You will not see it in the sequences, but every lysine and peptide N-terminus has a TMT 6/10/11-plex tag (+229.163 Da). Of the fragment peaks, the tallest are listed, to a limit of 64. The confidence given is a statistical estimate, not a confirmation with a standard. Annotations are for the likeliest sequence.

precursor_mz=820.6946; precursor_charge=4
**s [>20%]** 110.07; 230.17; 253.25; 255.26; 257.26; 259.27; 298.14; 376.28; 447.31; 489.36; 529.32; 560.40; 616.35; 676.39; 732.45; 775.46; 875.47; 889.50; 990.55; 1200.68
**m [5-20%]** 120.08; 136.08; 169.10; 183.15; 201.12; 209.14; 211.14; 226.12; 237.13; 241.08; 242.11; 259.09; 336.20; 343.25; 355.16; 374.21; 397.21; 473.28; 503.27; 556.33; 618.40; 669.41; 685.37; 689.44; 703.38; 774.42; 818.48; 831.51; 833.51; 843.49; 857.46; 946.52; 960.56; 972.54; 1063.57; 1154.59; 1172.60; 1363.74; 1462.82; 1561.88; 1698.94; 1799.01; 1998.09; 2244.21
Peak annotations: y1 +K = 376.28; y2 +A = 447.31; y3 +I = 560.40; y4 +E = 689.44; y5 +E = 818.48; b1 +L = 343.25; b3 +AD = 529.32; b4 +F = 676.39; b5 +V = 775.46; b6 +N = 889.50; b7 +T = 990.55; b9 +PL = 1200.68; b10 +Y = 1363.74; b11 +V = 1462.82; b12 +V = 1561.88; b13 +H = 1698.94; b18 = 2244.21; b7-H2O = 972.54; b16-H2O = 1998.09; internal PL-CO = 183.15; internal SI = 201.12; internal VH-CO = 209.14; internal PL = 211.14; internal VH = 237.13; internal EE-H2O = 241.08; internal EE = 259.09; internal VVH = 336.20; internal PLY = 374.21; internal PLYV = 473.28; immonium H = 110.07; immonium F = 120.08; immonium Y = 136.08; whole tag = 230.17
Top candidate: LADFVNTPLYVVHVMSIDAM(ox)EEIAK (prob. 70%); alternatively LADFVNTPLYVVHVM(ox)SIDAMEEIAK (prob. 30%)

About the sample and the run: The sample derives from Lathyrus oleraceus subsp. oleraceus. The sample: material: seed protein isolate. Proteolysis: trypsin. Source instrument: Q Exactive.